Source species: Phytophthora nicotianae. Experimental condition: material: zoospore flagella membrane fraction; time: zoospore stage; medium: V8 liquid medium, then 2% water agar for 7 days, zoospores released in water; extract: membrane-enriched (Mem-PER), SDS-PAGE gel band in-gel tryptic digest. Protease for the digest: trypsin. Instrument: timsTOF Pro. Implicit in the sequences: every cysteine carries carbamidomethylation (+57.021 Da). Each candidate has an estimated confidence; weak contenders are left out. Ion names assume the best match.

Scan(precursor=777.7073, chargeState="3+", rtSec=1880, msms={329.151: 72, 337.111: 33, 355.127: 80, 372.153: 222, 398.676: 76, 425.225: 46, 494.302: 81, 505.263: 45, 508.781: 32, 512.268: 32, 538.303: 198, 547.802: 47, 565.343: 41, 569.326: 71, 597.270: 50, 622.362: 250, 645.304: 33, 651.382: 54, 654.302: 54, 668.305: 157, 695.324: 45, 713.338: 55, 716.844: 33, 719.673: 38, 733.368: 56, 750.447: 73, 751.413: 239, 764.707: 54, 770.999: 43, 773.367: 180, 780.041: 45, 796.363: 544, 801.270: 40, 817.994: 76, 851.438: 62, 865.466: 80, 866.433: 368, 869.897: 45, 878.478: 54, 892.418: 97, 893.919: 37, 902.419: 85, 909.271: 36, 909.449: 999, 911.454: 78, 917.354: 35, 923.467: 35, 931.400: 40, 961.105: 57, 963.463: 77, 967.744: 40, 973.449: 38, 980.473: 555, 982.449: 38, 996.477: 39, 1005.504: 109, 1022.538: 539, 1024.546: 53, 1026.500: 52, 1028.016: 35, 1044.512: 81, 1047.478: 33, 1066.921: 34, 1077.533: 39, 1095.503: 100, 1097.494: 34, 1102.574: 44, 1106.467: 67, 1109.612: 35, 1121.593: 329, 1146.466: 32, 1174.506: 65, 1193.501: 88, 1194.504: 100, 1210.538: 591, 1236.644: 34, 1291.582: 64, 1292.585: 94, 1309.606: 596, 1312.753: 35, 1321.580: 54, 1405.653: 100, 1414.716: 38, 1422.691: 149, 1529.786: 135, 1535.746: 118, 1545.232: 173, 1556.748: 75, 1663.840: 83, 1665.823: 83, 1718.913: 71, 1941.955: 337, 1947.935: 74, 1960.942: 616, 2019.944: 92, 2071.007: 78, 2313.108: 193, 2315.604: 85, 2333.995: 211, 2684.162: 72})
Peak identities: b8 (909.45); y12 (1309.61); y11 (1210.54); b7 (796.36); b9 (1022.54); y8 (866.43); y18-H2O (1941.96); b10 (1121.59); y6 (622.36); y7 (751.41); b3 (372.15); int PQAQL (538.30); b6 (668.31); y13 (1422.69); y14 (1535.75); b9-NH3 (1005.50); y10 (1095.50); y13-NH3 (1405.65); y11-NH3 isotope (1194.50); b8-NH3 (892.42); y12-NH3 (1292.59); y11-NH3 (1193.50); y15 (1663.84); y4 (494.30); y19^2 (1044.51); b3-NH3 (355.13); y19-NH3 (2071.01); y9-H2O (963.46); int VDN (329.15); y12-H2O (1291.58); b5 (597.27); y5 (565.34); y17-NH3^2 (923.47); b11 (1236.64)
Top hit: DQQPQAQLLVDNDDEGATFVK (confidence 98%)
PTMs: none
Theoretical neutral mass: 2330.1026 Da
Matched intensity: 58%
Backbone bonds with an ion: 14 of 20
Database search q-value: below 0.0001
Stretches of unproven order: D1-Q2, P4-Q5, N12-D13, T18-K21